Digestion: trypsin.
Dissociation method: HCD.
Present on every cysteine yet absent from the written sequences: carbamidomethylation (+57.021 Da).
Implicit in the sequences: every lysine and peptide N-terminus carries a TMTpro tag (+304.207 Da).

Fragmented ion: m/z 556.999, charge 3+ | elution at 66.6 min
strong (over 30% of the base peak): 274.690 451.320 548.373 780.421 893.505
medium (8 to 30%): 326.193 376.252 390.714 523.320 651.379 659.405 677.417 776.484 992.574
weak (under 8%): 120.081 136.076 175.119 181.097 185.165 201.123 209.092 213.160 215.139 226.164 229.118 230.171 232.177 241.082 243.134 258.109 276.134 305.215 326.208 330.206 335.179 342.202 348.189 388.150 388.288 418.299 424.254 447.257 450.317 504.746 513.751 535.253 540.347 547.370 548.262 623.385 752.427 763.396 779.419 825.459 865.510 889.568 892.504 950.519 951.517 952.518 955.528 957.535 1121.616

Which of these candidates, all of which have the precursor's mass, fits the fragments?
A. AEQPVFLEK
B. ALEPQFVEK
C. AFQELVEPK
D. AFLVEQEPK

C

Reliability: 0.99
Identified fragments: 120.08 is imm(F), 185.17 is internal LV-CO, 201.12 is internal VE-CO, 213.16 is internal LV, 215.14 is internal EL-CO, 226.16 is y1^2, 229.12 is internal VE, 243.13 is internal EL, 258.11 is internal QE, 274.69 is y2^2, 276.13 is internal FQ, 305.22 is intact tag, 330.21 is y3-H2O^2, 342.20 is internal ELV, 376.25 is b1, 451.32 is y1, 523.32 is b2, 548.37 is y2, 623.39 is a3, 651.38 is b3, 659.41 is y3-H2O, 677.42 is y3, 752.43 is a4, 763.40 is b4-NH3, 776.48 is y4, 780.42 is b4, 865.51 is a5, 889.57 is y5, 893.51 is b5, 992.57 is b6, 1121.62 is b7